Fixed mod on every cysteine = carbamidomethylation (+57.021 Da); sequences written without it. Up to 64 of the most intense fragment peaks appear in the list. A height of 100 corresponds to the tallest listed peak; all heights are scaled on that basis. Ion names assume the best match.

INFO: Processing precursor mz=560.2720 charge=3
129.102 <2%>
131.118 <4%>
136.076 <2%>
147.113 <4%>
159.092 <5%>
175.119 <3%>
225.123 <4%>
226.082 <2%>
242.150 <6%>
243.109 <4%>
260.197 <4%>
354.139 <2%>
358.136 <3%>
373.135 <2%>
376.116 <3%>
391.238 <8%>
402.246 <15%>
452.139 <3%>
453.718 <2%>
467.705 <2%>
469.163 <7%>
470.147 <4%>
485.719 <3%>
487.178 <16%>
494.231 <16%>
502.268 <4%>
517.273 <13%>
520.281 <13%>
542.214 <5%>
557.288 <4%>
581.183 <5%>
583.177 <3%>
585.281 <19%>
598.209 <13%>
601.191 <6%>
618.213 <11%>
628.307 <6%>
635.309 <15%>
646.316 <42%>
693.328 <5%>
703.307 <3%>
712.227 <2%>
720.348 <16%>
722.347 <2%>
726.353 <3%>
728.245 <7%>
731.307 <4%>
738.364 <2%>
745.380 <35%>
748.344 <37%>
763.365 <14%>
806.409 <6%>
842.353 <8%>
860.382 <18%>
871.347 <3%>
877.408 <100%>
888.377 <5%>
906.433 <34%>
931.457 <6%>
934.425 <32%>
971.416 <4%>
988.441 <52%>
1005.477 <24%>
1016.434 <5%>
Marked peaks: 175.119 is y_1 +R | 402.246 is y_4 +GAV | 517.273 is y_5 +D | 646.316 is y_6 +E | 745.380 is y_7 +V | 931.457 is y_8 +W | 585.281 is b_5 | 748.344 is b_6 +Y | 934.425 is b_7 +W | 703.307 is b_12 2+ | 628.307 is y_6-H2O | 557.288 is a_5 | 720.348 is a_6 | 906.433 is a_7 | 373.135 is int(EDGA) | 136.076 is imm(Y) | 159.092 is imm(W)
Ranking:
- MRPAEYWVEDGAVR [very high, 99%]
Mods: none
Error: +0.5 ppm
Explained intensity: 38%
Bond coverage: 8 of 13
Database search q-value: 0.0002

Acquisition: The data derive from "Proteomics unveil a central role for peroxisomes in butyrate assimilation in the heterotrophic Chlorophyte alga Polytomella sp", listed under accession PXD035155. Sample from Polytomella sp. SAG 198.80. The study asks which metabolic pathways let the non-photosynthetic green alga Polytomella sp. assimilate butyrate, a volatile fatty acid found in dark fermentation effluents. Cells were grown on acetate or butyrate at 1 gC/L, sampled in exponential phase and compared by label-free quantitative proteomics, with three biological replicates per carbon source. Sample details: strain: SAG 198.80; material: cells; medium: HBP medium with butyrate (1 gC/L); time: exponential growth phase. The protease here was trypsin. Recorded on Q Exactive HF.